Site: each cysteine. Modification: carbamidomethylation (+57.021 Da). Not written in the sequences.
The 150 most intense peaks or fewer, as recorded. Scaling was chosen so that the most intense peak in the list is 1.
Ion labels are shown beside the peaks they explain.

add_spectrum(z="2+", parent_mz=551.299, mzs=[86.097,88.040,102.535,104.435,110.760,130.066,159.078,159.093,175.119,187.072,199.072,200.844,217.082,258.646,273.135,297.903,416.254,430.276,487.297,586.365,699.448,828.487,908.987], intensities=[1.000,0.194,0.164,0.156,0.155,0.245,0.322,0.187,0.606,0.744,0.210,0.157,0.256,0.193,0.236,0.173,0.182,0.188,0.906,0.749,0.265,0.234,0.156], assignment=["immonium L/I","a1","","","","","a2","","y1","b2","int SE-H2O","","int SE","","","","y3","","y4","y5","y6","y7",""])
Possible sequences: {"DASELVAQLR": 0.99}
Mods: none; Elemental formula: C46H80N14O17; Share of listed intensity explained: 74%; Bonds covered: 7 of 9; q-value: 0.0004; From protein: T-complex protein 1 subunit alpha (SMACR_01159, A0A8S8ZE46); Precursor neutral mass: 1100.583 Da; Residues whose order the peaks leave open: D1-A2, Q8-L9

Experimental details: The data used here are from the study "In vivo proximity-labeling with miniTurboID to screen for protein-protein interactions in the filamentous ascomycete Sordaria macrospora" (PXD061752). The analysed material came from Sordaria macrospora. Recorded for this sample: material: mycelium, biotin affinity-enriched proteins; medium: Biomalt maize medium. The proteins were cleaved with trypsin. Spectra were acquired on Q Exactive HF. Processing: isotope clusters collapsed and converted to charge 1; other peaks left as measured.